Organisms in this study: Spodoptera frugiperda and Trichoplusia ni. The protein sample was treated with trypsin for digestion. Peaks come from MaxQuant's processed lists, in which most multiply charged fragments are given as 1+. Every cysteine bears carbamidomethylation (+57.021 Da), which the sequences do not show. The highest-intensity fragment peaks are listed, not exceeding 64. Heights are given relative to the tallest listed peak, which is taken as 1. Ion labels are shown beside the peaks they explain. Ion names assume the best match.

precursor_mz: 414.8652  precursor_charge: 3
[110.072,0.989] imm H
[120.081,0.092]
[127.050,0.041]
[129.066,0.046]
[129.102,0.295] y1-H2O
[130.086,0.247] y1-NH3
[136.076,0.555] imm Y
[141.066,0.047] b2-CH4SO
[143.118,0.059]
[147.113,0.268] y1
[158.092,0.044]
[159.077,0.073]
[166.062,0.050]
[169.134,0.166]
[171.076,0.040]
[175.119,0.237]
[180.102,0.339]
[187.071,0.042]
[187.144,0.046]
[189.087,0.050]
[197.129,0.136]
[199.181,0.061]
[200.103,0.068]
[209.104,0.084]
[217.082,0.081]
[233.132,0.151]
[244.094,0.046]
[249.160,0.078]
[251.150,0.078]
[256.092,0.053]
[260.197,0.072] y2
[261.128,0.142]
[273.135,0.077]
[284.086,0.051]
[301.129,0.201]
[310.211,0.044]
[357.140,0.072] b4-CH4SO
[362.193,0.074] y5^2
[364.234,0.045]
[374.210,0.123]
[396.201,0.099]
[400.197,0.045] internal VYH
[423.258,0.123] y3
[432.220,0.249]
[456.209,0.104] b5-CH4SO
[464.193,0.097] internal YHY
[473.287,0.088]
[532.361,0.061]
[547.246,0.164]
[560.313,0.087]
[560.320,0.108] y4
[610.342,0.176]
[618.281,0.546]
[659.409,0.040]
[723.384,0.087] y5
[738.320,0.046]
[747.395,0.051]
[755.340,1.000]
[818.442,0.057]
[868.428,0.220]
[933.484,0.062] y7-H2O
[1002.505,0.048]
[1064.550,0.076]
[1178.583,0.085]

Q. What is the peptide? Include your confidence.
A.
- M[Oxidation]GSEVYHYLK (prob. 0.99)

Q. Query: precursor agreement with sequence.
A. From the calculated m/z, 414.8656, an error of -1.0 ppm follows.

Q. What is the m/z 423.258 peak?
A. The peak at m/z 423.258 is the ion y3, which here means the last 3 residues (YLK), charge 1+.